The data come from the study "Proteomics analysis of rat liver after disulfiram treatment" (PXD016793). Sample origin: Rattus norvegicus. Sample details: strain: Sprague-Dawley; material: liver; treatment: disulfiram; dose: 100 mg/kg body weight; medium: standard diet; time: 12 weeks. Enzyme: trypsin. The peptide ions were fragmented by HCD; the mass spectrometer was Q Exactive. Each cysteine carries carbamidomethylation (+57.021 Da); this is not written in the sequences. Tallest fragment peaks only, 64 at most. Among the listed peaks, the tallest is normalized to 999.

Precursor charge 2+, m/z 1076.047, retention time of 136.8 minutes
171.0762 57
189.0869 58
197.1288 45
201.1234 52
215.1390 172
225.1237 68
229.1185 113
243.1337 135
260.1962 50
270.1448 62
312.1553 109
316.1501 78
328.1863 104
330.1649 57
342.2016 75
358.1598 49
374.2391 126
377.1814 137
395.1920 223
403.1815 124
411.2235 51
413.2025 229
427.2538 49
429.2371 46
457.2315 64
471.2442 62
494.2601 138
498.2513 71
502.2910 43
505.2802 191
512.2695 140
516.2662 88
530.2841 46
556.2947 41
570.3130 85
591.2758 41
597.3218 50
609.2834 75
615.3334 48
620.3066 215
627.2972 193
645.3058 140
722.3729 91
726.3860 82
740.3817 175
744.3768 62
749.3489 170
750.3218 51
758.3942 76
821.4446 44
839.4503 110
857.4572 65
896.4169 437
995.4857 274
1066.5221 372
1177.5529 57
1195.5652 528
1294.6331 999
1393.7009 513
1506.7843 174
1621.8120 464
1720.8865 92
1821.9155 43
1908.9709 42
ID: ELSTVDLVVEAVFEDMNLK (0.99)
Modified residues: none | Share of listed intensity explained: 80% | From protein: Peroxisomal bifunctional enzyme (Ehhadh, P07896) | Residues: 370-388 | Species: Rattus norvegicus | Measured neutral mass: 2150.079 Da
What each peak is:
internal-ST-H2O: 171.0762
internal-ST: 189.0869
internal-LS: 201.1234
a2: 215.1390
b2-H2O: 225.1237
internal-DL: 229.1185
b2: 243.1337
y2: 260.1962
b3-H2O: 312.1553
internal-TVD: 316.1501
internal-VDL: 328.1863
b3: 330.1649
y3: 374.2391
internal-STVD: 403.1815
b4-H2O: 413.2025
internal-VDLV: 427.2538
internal-TVDL: 429.2371
y4: 505.2802
b5-H2O: 512.2695
b5: 530.2841
y5: 620.3066
b6-H2O: 627.2972
b6: 645.3058
b7-H2O: 740.3817
y6: 749.3489
b7: 758.3942
b8-H2O: 839.4503
b8: 857.4572
y7: 896.4169
y8: 995.4857
y9: 1066.5221
y10-H2O: 1177.5529
y10: 1195.5652
y11: 1294.6331
y12: 1393.7009
y13: 1506.7843
y14: 1621.8120
y15: 1720.8865
y16: 1821.9155
y17: 1908.9709